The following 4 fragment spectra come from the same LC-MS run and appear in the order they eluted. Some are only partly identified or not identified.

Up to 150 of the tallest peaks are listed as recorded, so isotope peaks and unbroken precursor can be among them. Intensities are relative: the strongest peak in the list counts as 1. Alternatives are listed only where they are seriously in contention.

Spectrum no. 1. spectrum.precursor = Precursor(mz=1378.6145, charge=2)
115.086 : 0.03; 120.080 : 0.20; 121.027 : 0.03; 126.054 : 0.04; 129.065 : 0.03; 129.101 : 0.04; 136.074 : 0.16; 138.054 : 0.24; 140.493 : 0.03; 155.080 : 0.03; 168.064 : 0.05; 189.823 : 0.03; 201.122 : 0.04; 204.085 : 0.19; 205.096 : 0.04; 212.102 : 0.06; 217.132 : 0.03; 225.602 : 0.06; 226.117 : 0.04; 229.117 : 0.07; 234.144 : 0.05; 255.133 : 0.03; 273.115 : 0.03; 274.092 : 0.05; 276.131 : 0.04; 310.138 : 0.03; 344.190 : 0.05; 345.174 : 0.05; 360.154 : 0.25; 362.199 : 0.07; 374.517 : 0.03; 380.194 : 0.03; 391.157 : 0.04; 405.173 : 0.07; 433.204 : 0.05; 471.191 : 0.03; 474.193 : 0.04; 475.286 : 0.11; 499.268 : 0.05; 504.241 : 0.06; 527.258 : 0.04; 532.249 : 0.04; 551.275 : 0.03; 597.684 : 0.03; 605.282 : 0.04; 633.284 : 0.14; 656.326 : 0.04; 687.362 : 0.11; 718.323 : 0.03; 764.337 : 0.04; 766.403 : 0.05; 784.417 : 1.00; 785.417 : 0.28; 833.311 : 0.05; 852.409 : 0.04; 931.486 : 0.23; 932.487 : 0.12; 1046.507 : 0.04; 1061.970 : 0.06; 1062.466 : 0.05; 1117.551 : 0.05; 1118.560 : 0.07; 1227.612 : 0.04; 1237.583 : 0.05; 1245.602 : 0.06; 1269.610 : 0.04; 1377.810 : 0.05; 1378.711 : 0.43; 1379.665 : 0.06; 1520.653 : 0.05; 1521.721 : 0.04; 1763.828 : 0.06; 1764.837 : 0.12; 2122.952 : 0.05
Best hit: DLFGAEPFDPFN(+0.98)C(+57.02)GAADFPPDIQSK
Confidence: uncertain, 50%
Other contenders: DLFGAEPFDPFNC(+57.02)GAADFPPDIQSK as its M+1 isotope (uncertain, 45%)
Deamidation and a 13C precursor both add about 1 Da.
Fragment assignments under the best match: 234.144 (y2), 362.199 (y3), 475.286 (y4), 687.362 (y6), 784.417 (y7), 931.486 (y8), 1046.507 (y9), 1117.551 (y10), 1245.602 (y12), 1520.653 (y14), 229.117 (b2), 433.204 (b4), 504.241 (b5), 633.284 (b6), 129.101 (y1-H2O), 344.190 (y3-H2O), 345.174 (y3-NH3), 766.403 (y7-H2O), 201.122 (a2), 129.065 (internal GA), 205.096 (internal FG), 276.131 (internal FGA), 310.138 (internal PPD), 360.154 (internal PFD), 405.173 (internal FGAE), 551.275 (internal PPDIQ), 120.080 (immonium F), 785.417 (y7 iso1), 932.487 (y8 iso1), 1118.560 (y10 iso1)

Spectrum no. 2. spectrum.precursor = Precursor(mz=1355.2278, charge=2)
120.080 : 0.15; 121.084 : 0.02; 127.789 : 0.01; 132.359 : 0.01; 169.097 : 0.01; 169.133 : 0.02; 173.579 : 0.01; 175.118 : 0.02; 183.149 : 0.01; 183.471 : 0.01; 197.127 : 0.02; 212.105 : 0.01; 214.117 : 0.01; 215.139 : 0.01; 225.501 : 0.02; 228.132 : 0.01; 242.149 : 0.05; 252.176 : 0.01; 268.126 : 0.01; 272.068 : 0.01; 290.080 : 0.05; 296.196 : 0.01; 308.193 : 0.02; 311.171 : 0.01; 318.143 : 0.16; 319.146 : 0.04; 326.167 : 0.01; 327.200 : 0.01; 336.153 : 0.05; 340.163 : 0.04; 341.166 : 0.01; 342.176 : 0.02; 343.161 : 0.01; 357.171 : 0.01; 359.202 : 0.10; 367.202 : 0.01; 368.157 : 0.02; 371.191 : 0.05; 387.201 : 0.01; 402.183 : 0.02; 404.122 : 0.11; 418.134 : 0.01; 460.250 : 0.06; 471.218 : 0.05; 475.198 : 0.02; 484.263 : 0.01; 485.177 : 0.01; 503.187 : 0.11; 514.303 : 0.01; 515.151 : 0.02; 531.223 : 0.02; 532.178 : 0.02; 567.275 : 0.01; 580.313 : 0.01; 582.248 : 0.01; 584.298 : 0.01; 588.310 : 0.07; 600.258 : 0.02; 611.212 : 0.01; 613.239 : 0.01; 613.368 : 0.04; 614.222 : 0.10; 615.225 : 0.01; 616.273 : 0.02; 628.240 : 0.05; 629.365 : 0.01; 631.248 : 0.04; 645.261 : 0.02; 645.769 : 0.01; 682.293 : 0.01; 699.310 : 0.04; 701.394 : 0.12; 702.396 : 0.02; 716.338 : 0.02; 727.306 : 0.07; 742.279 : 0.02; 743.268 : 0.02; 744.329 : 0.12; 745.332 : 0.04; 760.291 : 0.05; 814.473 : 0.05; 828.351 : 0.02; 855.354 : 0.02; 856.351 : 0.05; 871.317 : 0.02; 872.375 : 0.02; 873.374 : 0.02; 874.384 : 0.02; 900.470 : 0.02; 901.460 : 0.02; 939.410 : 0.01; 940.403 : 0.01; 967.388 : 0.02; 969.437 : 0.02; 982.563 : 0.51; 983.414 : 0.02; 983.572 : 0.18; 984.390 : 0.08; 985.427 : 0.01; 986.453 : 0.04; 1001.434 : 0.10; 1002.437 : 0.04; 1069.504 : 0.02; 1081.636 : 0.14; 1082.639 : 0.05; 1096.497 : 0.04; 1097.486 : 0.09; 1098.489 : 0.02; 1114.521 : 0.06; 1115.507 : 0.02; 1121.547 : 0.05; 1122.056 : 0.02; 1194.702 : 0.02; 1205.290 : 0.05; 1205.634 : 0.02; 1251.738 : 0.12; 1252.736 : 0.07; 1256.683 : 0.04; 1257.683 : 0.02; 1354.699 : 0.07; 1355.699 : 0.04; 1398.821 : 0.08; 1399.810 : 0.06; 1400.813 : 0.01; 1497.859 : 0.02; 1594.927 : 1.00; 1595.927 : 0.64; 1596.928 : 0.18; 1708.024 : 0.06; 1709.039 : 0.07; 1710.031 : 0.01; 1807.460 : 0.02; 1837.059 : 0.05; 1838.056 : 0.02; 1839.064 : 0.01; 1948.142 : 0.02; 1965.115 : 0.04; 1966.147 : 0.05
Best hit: LQC(+57.02)ENVQEIPVFGIVPAIIQTPSR as its M+1 isotope
Confidence: probable, 90%
Fragment assignments: 175.118 (y1), 359.202 (y3), 460.250 (y4), 588.310 (y5), 701.394 (y6), 814.473 (y7), 982.563 (y9), 1081.636 (y10), 1194.702 (y11), 1251.738 (y12), 1398.821 (y13), 1497.859 (y14), 1594.927 (y15), 1708.024 (y16), 1837.059 (y17), 1965.115 (y18), 242.149 (b2), 402.183 (b3), 531.223 (b4), 645.261 (b5), 744.329 (b6), 872.375 (b7), 1001.434 (b8), 1114.521 (b9), 342.176 (y3-NH3), 628.240 (b5-NH3), 727.306 (b6-NH3), 855.354 (b7-NH3), 983.414 (b8-H2O), 984.390 (b8-NH3), 1096.497 (b9-H2O), 1097.486 (b9-NH3), 716.338 (a6), 169.097 (internal PA), 169.133 (internal PV-CO), 197.127 (internal PV), 214.117 (internal NV), 228.132 (internal VQ), 272.068 (internal C(+57.02)E-H2O), 290.080 (internal C(+57.02)E), 343.161 (internal ENV), 371.191 (internal QEI), 404.122 (internal C(+57.02)EN), 418.134 (internal QC(+57.02)E), 471.218 (internal ENVQ), 503.187 (internal C(+57.02)ENV), 514.303 (internal PVFGI), 532.178 (internal QC(+57.02)EN), 613.368 (internal PVFGIV), 120.080 (immonium F), 121.084 (immonium F iso1), 702.396 (y6 iso1), 745.332 (b6 iso1), 856.351 (b7-NH3 iso1), 873.374 (b7 iso1), 874.384 (b7 iso2), 983.572 (y9 iso1), 1002.437 (b8 iso1), 1082.639 (y10 iso1), 1098.489 (b9-NH3 iso1), 1252.736 (y12 iso1), 1595.927 (y15 iso1), 1596.928 (y15 iso2), 1709.039 (y16 iso1), 1710.031 (y16 iso2), 1838.056 (y17 iso1), 1839.064 (y17 iso2)

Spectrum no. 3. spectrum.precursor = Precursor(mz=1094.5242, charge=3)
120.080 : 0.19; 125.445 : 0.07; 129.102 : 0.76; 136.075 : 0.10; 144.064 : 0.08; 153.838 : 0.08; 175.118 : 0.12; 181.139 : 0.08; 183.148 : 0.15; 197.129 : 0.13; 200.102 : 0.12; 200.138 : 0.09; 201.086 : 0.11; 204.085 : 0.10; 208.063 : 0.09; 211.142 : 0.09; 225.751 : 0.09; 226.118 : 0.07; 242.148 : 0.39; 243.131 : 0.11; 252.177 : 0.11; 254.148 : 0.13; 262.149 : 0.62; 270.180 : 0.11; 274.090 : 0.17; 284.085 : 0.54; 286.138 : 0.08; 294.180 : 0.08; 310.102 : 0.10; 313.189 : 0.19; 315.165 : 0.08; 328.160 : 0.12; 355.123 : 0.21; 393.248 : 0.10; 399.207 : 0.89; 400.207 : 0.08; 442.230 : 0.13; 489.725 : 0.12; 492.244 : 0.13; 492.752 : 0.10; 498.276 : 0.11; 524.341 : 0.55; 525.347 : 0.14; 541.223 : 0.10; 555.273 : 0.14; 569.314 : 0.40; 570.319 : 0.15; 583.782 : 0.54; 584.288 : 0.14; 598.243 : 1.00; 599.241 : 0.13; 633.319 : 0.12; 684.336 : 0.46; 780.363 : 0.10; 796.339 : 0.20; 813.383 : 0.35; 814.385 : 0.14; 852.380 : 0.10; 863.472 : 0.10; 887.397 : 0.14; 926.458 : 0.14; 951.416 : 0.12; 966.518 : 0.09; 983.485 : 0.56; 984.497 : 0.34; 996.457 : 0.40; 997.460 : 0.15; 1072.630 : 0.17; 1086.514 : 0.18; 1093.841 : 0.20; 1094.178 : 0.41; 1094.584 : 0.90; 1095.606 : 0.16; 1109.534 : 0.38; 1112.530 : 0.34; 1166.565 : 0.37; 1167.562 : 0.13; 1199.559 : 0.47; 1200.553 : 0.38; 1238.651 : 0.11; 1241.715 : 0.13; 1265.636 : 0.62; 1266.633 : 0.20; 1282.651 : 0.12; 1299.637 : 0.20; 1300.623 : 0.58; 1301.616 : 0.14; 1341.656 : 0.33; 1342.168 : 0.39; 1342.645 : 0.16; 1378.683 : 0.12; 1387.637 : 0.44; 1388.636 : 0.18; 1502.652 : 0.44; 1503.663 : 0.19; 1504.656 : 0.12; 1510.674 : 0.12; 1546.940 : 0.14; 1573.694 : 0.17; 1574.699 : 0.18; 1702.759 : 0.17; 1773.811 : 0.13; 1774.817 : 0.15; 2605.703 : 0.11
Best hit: (+42.01)-QDAKDPTSLLGVLQAEADSTSEGLEDAVHSR
Confidence: probable, 90%
Fragment assignments: 175.118 (y1), 262.149 (y2), 399.207 (y3), 498.276 (y4), 569.314 (y5), 684.336 (y6), 813.383 (y7), 926.458 (y8), 983.485 (y9), 492.244 (y9(2+)), 1112.530 (y10), 1199.559 (y11), 1300.623 (y12), 1387.637 (y13), 1502.652 (y14), 1573.694 (y15), 1702.759 (y16), 1773.811 (y17), 887.397 (y17(2+)), 951.416 (y18(2+)), 1341.656 (y26(2+)), 1299.637 (b25(2+)), 796.339 (y7-NH3), 780.363 (b7-H2O), 270.180 (internal LGV), 286.138 (internal PTS), 315.165 (internal DAK), 442.230 (internal KDPT), 400.207 (y3 iso1), 570.319 (y5 iso1), 814.385 (y7 iso1), 1200.553 (y11 iso1), 1301.616 (y12 iso1), 1342.168 (y26(2+) iso1), 1388.636 (y13 iso1), 1503.663 (y14 iso1), 1504.656 (y14 iso2), 1574.699 (y15 iso1), 1774.817 (y17 iso1)

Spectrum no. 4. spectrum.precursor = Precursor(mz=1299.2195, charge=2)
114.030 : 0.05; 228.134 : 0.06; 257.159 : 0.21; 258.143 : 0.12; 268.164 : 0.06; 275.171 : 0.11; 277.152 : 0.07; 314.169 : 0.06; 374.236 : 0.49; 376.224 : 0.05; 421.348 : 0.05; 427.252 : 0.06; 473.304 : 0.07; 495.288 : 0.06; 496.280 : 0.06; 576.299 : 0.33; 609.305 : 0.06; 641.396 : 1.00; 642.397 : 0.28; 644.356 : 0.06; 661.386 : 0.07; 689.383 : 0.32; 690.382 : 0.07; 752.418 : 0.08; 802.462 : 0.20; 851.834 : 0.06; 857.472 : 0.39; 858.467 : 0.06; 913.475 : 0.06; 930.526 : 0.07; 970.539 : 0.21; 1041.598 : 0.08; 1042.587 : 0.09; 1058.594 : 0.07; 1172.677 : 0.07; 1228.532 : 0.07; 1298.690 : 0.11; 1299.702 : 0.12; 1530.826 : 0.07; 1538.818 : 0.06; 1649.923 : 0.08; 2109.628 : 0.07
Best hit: IYVAELIQQLQQQALSEPAVVQK as its M+1 isotope
Confidence: favoured, 80%
Fragment assignments: 275.171 (y2), 374.236 (y3), 473.304 (y4), 641.396 (y6), 857.472 (y8), 970.539 (y9), 1041.598 (y10), 277.152 (b2), 376.224 (b3), 576.299 (b5), 689.383 (b6), 802.462 (b7), 930.526 (b8), 1058.594 (b9), 257.159 (y2-H2O), 258.143 (y2-NH3), 752.418 (y7-H2O), 1538.818 (b13-NH3), 661.386 (a6), 228.134 (internal VQ), 268.164 (internal PAV), 314.169 (internal AEL), 427.252 (internal AELI), 495.288 (internal PAVVQ), 642.397 (y6 iso1), 690.382 (b6 iso1)

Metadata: Biological source: Homo sapiens. The study asks whether the androgen dihydrotestosterone changes the proteome of primary human proximal tubular epithelial cells, compared with estradiol and control treatment. Proteomes were quantified with a spike-in SILAC standard in 4 independent experiments, and each sample was fractionated before LC-MS. Fragmented by HCD.